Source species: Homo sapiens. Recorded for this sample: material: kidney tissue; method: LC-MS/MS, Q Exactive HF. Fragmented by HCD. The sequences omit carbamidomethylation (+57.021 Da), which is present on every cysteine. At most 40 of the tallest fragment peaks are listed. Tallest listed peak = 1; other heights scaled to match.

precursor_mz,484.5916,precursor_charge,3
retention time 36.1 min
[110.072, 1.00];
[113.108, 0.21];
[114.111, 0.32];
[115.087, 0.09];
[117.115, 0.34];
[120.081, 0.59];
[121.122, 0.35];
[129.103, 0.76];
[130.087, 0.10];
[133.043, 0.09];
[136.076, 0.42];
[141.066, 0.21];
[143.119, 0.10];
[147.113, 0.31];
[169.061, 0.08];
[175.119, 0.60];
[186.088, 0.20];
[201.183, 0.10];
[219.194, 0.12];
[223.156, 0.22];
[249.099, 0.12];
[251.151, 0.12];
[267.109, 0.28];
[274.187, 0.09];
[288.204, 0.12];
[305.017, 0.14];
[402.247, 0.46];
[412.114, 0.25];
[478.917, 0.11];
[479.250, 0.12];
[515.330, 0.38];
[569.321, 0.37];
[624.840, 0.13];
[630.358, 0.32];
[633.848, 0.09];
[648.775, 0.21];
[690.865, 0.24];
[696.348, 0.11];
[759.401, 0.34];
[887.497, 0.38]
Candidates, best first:
* ANEHLKEDLNLR (99%)
Mods: none
Chemical formula: C61H102N20O21
Explained intensity: 54%
Taxon: Homo sapiens
Neutral mass: 1450.753 Da
Order taken from the database: H4-L5
Ion assignments:
ion	m/z
y(1)	175.119
y(2)	288.204
y(3)	402.247
y(4)	515.330
y(5)	630.358
y(6)	759.401
y(7)	887.497
y(9)²⁺	569.321
y(10)²⁺	633.848
y(11)²⁺	690.865
b(2)	186.088
y(10)-H2O²⁺	624.840
b(2)-NH3	169.061
parent-NH3³⁺	478.917
int HL-CO	223.156
int EH-H2O	249.099
int HL	251.151
int EH	267.109
imm(H)	110.072
parent-NH3³⁺ 13C	479.250